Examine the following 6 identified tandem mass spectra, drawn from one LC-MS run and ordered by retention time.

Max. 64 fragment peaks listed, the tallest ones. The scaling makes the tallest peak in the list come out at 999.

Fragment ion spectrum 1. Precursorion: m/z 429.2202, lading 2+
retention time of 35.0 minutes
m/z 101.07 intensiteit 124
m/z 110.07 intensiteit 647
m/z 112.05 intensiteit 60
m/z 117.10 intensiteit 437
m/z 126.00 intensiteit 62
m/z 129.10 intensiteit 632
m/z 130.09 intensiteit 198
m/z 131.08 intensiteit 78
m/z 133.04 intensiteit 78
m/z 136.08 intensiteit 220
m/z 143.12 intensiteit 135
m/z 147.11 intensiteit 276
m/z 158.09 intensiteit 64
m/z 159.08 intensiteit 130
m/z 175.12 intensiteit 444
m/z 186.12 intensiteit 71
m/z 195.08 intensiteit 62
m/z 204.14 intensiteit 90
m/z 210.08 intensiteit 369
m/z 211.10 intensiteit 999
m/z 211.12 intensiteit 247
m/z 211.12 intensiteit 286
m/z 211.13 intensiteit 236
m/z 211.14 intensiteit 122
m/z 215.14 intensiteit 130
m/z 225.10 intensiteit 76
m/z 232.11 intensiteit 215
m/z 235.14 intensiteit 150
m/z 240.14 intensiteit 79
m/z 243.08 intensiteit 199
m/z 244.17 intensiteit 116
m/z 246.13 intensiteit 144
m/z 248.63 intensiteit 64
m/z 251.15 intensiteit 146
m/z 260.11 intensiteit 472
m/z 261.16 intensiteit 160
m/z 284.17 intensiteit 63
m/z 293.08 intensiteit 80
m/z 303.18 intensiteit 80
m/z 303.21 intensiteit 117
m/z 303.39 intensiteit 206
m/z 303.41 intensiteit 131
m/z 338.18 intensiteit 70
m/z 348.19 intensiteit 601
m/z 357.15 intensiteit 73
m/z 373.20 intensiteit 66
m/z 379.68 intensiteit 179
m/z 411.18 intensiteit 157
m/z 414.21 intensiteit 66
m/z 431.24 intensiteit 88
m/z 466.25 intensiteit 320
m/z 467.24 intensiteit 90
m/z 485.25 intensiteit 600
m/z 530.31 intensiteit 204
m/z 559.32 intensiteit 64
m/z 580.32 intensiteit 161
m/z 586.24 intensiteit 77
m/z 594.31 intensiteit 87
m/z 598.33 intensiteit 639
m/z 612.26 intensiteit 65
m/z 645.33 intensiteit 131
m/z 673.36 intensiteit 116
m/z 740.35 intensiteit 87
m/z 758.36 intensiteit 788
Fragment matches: imm H (110.07), y1-H2O (129.10), y1-NH3 (130.09), imm C(cam) (133.04), y1 (147.11), y2-H2O (186.12), y2 (204.14), a2 (232.11), b2 (260.11), y3 (261.16), int. IHS (338.18), y4 (348.19), y7++ (379.68), int. C[Carbamidomethyl]IH (411.18), y5-H2O (467.24), y5 (485.25), y6-H2O (580.32), y6 (598.33), y7-H2O (740.35), y7 (758.36)
Matches:
* VC[Carbamidomethyl]IHSGGK (99%)
Molecular formula: C35H60N12O11S
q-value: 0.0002
Measured neutral mass: 856.426 Da

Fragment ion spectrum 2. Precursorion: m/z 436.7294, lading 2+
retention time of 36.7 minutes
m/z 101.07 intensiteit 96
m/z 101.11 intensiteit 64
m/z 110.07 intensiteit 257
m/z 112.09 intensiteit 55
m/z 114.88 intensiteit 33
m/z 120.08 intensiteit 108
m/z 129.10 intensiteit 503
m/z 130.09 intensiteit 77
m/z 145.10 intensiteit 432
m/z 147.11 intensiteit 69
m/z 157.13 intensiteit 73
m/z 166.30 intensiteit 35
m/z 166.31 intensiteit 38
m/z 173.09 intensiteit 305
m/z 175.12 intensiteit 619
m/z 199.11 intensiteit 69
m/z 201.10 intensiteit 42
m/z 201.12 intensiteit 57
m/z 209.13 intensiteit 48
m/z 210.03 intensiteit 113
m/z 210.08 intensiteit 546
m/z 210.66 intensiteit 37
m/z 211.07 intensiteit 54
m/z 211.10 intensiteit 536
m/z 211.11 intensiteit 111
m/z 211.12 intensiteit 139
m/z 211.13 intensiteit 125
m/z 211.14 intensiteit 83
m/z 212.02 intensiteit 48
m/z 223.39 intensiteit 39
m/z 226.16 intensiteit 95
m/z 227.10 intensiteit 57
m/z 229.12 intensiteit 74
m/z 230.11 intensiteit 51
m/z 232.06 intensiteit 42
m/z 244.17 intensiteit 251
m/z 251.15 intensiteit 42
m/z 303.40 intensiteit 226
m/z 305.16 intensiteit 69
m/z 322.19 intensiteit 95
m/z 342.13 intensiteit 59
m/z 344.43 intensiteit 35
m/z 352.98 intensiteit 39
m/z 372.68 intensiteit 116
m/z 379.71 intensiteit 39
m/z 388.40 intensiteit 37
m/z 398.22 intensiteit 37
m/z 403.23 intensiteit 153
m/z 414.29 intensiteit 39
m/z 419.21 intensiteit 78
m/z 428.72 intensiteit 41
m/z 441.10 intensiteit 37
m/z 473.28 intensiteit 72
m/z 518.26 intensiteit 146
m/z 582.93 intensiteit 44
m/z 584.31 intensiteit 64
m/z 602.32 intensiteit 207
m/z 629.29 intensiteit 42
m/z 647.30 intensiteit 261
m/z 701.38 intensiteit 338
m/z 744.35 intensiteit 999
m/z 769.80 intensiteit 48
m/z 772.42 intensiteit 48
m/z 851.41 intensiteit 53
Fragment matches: a1 (101.11), imm R-NH3 (112.09), y1 (175.12), b2-NH3 (209.13), b2 (226.16), b4-NH3++ (227.10), int. PED (342.13), y6++ (372.68), y3 (403.23), y4 (518.26), y5-H2O (629.29), y5 (647.30), y6 (744.35)
Matches:
* KPEDLDR (99%)
Molecular formula: C36H61N11O14
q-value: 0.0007
Measured neutral mass: 871.444 Da
Probable second peptide in the scan: TAVETQPK [z=2] - y1 (147.11), b2 (173.09), y2 (244.17), y4 (473.28), y5 (602.32), y6 (701.38), y7 (772.42)

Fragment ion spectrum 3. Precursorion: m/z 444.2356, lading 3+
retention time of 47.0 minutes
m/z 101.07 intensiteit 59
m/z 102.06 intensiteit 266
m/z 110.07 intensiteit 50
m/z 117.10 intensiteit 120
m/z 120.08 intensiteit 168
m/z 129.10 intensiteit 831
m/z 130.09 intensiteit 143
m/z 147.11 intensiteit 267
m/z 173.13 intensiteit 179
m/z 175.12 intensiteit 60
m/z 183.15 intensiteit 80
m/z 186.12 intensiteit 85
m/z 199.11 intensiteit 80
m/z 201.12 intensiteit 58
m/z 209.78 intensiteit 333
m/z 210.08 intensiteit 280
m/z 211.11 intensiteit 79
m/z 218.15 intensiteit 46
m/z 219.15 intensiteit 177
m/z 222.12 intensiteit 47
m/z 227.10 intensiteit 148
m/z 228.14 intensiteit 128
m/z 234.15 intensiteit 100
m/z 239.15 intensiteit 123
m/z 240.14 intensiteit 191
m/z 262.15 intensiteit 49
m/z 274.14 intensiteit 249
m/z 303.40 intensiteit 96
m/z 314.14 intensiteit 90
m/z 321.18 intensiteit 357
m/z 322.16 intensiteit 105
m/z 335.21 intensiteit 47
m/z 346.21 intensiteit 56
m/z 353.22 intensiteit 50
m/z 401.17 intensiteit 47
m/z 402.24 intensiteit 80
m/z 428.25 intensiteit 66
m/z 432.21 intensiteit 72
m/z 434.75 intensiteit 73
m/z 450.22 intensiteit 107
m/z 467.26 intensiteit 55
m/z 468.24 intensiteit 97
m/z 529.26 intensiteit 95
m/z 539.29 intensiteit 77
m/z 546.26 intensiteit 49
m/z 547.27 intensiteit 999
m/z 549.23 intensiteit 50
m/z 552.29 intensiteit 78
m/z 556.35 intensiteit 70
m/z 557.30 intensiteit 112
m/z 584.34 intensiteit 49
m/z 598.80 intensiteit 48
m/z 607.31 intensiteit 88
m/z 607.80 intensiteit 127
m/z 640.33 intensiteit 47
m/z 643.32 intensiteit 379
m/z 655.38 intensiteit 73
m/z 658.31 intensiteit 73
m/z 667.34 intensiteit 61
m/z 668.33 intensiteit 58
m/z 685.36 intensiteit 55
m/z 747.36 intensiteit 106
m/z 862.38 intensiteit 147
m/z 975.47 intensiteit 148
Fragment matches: imm Q (101.07), imm E (102.06), y1-H2O (129.10), y1-NH3 (130.09), y1 (147.11), b2-NH3 (211.11), b2 (228.14), y2 (234.15), y5++ (274.14), int. PES (314.14), y3 (321.18), int. PESS (401.17), int. KLDA (428.25), y4-H2O (432.21), y4 (450.22), y5-H2O (529.26), y5 (547.27), y10++ (552.29), a5 (556.35), b5 (584.34), y11-H2O++ (607.31), y11-NH3++ (607.80), b6 (655.38), y6-H2O (658.31), y7 (747.36), y8 (862.38), y9 (975.47)
Matches:
* VQKLDAEPESSK (99%)
Molecular formula: C56H95N15O22
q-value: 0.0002
Measured neutral mass: 1329.685 Da

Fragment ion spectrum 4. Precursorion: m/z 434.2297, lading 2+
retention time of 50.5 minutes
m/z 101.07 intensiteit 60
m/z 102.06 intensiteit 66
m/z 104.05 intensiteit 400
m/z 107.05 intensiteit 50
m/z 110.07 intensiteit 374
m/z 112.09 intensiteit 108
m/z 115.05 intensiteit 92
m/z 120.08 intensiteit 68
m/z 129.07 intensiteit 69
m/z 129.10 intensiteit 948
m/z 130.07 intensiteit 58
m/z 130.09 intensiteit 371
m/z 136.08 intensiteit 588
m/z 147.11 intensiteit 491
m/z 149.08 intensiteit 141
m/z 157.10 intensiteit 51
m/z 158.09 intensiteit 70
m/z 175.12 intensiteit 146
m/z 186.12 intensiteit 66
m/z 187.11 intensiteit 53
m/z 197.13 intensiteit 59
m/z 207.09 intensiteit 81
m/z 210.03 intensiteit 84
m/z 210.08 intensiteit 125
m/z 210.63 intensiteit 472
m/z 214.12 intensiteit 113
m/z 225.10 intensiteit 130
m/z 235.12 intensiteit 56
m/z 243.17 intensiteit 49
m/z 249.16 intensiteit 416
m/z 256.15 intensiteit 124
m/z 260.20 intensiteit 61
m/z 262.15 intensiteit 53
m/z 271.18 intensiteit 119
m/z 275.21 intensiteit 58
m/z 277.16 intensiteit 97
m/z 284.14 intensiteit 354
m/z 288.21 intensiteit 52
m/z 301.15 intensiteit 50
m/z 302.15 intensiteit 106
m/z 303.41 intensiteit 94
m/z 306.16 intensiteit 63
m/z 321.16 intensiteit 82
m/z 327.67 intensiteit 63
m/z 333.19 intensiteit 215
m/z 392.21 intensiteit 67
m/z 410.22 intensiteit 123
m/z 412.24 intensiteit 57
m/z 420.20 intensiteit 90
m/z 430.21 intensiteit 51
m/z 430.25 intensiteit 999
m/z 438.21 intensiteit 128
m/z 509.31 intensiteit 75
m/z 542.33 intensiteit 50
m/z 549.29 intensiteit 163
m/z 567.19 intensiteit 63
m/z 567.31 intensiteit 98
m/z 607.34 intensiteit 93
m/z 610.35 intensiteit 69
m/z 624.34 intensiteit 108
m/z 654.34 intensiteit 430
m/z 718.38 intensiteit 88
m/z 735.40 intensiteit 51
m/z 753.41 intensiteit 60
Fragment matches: imm H (110.07), b2 (115.05), y1-H2O (129.10), y1-NH3 (130.09), y1 (147.11), a3 (186.12), b3 (214.12), b4 (301.15), y5++ (327.67), y2 (333.19), a5 (410.22), y3-H2O (412.24), b5-H2O (420.20), y3 (430.25), b5 (438.21), y4-H2O (549.29), y4 (567.31), y5 (654.34), y6-H2O (735.40), y6 (753.41)
Matches:
* GGVSHPWK (99%)
Molecular formula: C40H58N12O10
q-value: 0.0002
Measured neutral mass: 866.445 Da

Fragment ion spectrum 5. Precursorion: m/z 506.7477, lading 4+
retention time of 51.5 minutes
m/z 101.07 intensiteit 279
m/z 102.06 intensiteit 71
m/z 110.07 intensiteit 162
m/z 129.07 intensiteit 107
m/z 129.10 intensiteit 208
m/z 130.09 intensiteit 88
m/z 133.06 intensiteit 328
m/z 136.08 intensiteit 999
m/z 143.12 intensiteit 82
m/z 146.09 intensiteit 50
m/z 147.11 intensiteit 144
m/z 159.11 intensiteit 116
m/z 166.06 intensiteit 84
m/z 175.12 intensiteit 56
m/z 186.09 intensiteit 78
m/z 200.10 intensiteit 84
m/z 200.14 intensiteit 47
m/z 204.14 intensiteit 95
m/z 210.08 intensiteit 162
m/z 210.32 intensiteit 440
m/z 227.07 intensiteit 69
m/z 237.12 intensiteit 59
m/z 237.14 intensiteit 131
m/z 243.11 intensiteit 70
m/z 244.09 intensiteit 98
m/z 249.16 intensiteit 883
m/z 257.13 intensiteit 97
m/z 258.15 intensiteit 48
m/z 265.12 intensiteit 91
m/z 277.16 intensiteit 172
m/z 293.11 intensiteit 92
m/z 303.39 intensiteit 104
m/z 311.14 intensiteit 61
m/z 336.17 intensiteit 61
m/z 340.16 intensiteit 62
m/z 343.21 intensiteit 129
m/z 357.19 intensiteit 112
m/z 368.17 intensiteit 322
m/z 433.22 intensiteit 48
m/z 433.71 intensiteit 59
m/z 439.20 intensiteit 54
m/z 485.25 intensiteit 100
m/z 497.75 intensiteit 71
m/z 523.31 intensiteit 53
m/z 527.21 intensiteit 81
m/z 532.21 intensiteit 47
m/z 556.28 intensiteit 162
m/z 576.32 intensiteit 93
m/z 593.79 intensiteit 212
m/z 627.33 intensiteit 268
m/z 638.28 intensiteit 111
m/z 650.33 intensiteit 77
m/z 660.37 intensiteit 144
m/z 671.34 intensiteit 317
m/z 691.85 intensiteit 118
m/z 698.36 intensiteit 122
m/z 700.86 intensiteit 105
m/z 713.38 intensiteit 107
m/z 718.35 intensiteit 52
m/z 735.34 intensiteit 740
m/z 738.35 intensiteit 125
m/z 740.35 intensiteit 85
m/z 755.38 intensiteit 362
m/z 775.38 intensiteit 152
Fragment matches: imm Q (101.07), imm E (102.06), imm H (110.07), y1 (133.06), imm Y (136.08), y2-H2O (243.11), y2-NH3 (244.09), b4 (523.31), int. PAQDD (527.21), b10++ (593.79), b11++ (650.33), b5 (660.37), b12-H2O++ (691.85), b12++ (700.86)
Matches:
* RTHKHPAQDDLTYEAQN (90%)
Molecular formula: C85H130N28O30
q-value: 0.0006
Measured neutral mass: 2022.962 Da

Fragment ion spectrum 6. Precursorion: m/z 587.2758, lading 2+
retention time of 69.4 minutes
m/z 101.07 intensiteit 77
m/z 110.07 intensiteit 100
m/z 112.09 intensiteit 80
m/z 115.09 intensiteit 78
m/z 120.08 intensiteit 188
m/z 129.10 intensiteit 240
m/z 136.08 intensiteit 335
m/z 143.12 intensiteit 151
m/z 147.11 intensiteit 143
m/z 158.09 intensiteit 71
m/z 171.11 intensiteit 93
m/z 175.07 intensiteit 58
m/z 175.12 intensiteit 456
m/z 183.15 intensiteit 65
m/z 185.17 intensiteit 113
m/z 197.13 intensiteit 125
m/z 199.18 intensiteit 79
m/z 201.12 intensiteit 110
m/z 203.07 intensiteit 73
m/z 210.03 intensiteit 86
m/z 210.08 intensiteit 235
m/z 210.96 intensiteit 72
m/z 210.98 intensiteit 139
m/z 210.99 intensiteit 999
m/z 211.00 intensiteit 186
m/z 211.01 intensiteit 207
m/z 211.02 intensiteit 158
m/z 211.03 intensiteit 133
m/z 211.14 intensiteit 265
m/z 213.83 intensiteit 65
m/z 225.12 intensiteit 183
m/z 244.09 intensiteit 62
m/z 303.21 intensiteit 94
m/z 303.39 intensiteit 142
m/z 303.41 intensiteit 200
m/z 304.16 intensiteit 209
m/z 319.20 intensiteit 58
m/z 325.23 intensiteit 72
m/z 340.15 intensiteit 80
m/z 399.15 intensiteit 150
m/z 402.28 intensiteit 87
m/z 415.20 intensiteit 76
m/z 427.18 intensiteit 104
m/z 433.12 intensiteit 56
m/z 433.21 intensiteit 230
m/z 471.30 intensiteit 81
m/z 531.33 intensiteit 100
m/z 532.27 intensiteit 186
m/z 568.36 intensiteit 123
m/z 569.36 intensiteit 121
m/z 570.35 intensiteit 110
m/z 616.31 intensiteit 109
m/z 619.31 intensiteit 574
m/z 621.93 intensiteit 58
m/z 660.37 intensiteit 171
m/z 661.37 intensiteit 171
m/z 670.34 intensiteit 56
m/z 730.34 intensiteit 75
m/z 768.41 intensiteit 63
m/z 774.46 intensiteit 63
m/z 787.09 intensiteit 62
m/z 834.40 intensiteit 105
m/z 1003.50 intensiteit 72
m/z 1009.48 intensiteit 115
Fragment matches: imm Q (101.07), imm R-NH3 (112.09), y1-NH3 (158.09), y1 (175.12), a2 (197.13), b2 (225.12), y2 (304.16), b3 (340.15), y3-H2O (415.20), b4 (427.18), y3 (433.21), y4 (532.27), y5 (619.31), y6-NH3 (730.34), y7 (834.40)
Matches:
* [Gln->pyro-Glu]-QLDSQSVEER (99%)
Molecular formula: C47H76N14O21
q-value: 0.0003
Measured neutral mass: 1172.537 Da

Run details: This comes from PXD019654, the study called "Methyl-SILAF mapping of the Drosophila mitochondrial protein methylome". Sample from Drosophila melanogaster. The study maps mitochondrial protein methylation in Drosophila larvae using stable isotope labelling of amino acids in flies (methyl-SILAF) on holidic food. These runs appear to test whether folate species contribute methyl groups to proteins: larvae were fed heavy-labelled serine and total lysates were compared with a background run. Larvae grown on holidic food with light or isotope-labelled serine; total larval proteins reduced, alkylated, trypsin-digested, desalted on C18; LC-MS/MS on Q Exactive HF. The protease used was trypsin. How were the ions fragmented? By HCD.